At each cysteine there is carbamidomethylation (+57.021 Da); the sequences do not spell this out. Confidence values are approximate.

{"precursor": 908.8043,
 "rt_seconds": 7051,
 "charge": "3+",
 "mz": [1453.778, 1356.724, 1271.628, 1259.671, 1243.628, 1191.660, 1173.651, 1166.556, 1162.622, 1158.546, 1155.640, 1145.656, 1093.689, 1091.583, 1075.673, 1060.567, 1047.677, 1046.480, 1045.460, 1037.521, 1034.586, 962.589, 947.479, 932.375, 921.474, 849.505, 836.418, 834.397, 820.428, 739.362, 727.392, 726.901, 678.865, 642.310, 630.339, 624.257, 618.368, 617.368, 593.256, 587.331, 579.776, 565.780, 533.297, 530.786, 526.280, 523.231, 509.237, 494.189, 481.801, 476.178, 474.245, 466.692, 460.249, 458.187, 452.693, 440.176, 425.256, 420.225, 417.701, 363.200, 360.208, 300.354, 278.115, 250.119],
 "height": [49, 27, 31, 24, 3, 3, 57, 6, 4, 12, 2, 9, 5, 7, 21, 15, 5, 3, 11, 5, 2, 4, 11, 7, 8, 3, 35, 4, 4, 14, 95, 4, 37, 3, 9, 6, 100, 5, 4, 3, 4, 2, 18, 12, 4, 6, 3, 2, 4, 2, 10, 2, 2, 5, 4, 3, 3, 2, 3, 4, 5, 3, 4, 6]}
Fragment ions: 360.21 = b3-H3PO4; 363.20 = int. PPPA; 417.70 = b7-H3PO4^2; 420.23 = int. PPPAG; 440.18 = b3-H2O; 458.19 = b3; 466.69 = b7^2; 474.25 = b8-H3PO4^2; 523.23 = b8^2; 530.79 = b9-H3PO4^2; 579.78 = b9^2; 587.33 = b10-H3PO4^2; 618.37 = y6; 624.26 = b5-H3PO4; 630.34 = y13^2; 678.87 = y14^2; 727.39 = y15^2; 820.43 = y8; 834.40 = b7-H3PO4; 921.47 = y9; 932.38 = b7; 947.48 = b8-H3PO4; 1045.46 = b8; 1060.57 = b9-H3PO4; 1091.58 = y11; 1158.55 = b9; 1162.62 = y12; 1173.65 = b10-H3PO4; 1243.63 = a10; 1259.67 = y13; 1271.63 = b10; 1356.72 = y14; 1453.78 = y15
Best hit: S[Phospho]R[Label:13C(6)]QPS[Phospho]PLLLLPPPAGLTSDPGPSVR[Label:13C(6)]
Conf.: near certain
PTMs: phosphorylation on S1, a heavy SILAC label on R2, phosphorylation on S5 and a heavy SILAC label on R25; Chemical formula: C102[13C]12H192N32O40P2; Calculated mass: 2723.3851 Da; Precursor error: +2.2 ppm; Intensity explained: 75%; From protein: Protein capicua homolog (CIC, Q96RK0); Position in protein: 776-800; Species: Homo sapiens; Precursor neutral mass: 2723.391 Da; Order taken from the database: S1-Q3, P4-L7, G15-L16, S18-D19, P20-R25

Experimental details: Origin (species): Homo sapiens. Sample conditions: strain: Jurkat (CD22BBz CAR clone) co-incubated with NALM6; material: cells; time: 15 min co-incubation; extract: phosphopeptides (TiO2 and Fe-NTA enrichment); fraction: high pH fraction 11. Digestion of the proteins employed trypsin. Instrument: Q Exactive HF-X (fragmentation by HCD).